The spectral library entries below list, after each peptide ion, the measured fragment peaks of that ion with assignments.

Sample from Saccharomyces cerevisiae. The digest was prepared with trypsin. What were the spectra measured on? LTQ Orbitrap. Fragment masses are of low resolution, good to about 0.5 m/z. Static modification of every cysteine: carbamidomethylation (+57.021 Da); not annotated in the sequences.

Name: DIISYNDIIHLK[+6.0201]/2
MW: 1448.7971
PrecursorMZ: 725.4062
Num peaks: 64
229.15 72 b2
257.16 49
266.38 42 y2
297.10 52
342.27 48 b3
403.37 187 y3
411.12 65 b4-H2O
429.24 46 b4
440.39 147
441.13 75
511.24 53
515.37 73
516.53 151 y4
546.34 44
554.88 268 y9(2+)
574.35 55 b5-H2O
591.09 57
595.70 42
602.36 93 y10-H2O(2+)
603.06 70
604.37 54
610.87 113
611.47 747 y5-H2O or y10(2+)
629.43 134 y5
653.13 47
667.99 63 y11(2+)
678.47 47 a6
680.62 44
681.46 171
682.42 50
688.41 69 b6-H2O
689.58 150
694.96 54
696.10 58
698.87 50
703.20 88
704.23 151
706.62 164 b6
707.54 263
708.63 59
709.90 87
710.94 49
712.54 103
713.49 44
714.13 53
715.80 415
716.62 397
744.51 113 y6
806.47 101
858.48 365 y7
859.57 59 y7 iso1
894.74 55
916.40 66 b8-H2O
962.59 42
964.70 52
1001.86 41
1021.13 142
1021.78 224 y8
1091.62 48 y9-NH3
1108.56 999 y9
1109.75 78 y9 iso1
1184.55 164 b10
1221.73 177 y10
1303.77 141
ID confidence: firm